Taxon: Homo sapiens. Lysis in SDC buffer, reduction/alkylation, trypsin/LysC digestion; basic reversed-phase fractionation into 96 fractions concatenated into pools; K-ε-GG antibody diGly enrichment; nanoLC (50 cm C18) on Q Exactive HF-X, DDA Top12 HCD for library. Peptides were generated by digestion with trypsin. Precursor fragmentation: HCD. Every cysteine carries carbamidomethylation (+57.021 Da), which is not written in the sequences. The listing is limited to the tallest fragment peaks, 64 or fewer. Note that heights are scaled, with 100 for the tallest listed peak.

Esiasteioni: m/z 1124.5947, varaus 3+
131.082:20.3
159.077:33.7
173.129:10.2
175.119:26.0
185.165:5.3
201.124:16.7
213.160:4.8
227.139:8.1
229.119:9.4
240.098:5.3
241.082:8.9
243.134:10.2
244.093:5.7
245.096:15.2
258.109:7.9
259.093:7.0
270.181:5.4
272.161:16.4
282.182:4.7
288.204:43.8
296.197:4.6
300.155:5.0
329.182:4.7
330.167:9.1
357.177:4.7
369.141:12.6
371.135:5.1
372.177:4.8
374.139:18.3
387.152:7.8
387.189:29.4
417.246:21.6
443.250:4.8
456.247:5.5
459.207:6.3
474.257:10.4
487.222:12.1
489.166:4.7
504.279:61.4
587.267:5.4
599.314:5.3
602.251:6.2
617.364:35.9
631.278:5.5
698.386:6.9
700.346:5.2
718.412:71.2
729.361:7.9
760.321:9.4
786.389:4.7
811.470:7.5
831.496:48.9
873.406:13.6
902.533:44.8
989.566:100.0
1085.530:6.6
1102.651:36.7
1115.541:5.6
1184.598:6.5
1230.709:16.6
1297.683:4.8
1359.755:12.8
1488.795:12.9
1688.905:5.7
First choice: SALDPM[+15.9949]ELK[+114.0429]GEGLVLSLEEQLSALTLSELR
Estimated confidence: confident
Not ruled out: n/a
Modified residues: oxidation on M6 and a diglycine remnant of ubiquitin on K9; Monoisotopic mass: 3370.7542 Da; Error: +2.4 ppm; Taxon: Homo sapiens
Fragment annotation:
a2	131.082
b2	159.077
int(LS-CO)	173.129
y1	175.119
int(LV-CO)	185.165
int(LS)	201.124
int(LV)	213.160
int(LD)	229.119
int(EQ-H2O)	240.098
int(EE-H2O)	241.082
int(EL)	243.134
int(GEG)	244.093
int(PM[+15.9949])	245.096
int(EQ)	258.109
int(EE)	259.093
int(GLV)	270.181
b3	272.161
y2	288.204
int(ALD)	300.155
int(QLS)	329.182
int(SLE)	330.167
int(GEGL)	357.177
int(EEQ-H2O)	369.141
int(LEE)	372.177
int(PM[+15.9949]E)	374.139
int(EEQ)	387.152
b4	387.189
y3	417.246
int(LSLE)	443.250
int(SLEE)	459.207
int(PM[+15.9949]EL)	487.222
int(DPM[+15.9949]E)	489.166
y4	504.279
y5	617.364
b6	631.278
y6	718.412
int(PM[+15.9949]ELK[+114.0429])	729.361
b7	760.321
int(PM[+15.9949]ELK[+114.0429]G)	786.389
y7	831.496
b8	873.406
y8	902.533
y9	989.566
y10	1102.651
b9	1115.541
y11	1230.709
y12	1359.755
y13	1488.795
y15	1688.905